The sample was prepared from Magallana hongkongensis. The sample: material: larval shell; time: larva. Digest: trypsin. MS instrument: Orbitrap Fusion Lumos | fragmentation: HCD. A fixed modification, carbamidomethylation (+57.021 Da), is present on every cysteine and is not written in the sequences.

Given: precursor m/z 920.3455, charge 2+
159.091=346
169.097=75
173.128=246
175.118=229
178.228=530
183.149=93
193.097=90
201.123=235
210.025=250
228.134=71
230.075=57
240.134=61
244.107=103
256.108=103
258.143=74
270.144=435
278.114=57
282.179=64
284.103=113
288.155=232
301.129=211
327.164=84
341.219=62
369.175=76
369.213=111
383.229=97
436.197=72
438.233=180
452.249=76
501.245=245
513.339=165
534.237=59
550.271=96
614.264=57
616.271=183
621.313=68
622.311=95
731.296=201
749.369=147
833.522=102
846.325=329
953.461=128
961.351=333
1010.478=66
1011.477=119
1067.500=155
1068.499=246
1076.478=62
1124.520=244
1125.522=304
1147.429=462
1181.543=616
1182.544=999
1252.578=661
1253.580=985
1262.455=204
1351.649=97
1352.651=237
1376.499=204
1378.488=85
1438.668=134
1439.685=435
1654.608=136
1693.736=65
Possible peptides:
1. WGGYNDWDDDDYYR - near certain, 99%
Formula: C83H98N20O29
Error: -2.4 ppm
Intensity explained: 24%
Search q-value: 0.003
Stretches of unproven order: W1-G2
Peak identities: y1 +R (175.118); y3 +YY (501.245); y4 +D (616.271); y5 +D (731.296); y6 +D (846.325); y7 +D (961.351); y8 +W (1147.429); y9 +D (1262.455); y10 +N (1376.499); b2 +WG (244.107); b3 +G (301.129); internal GGY (278.114); immonium W (159.091)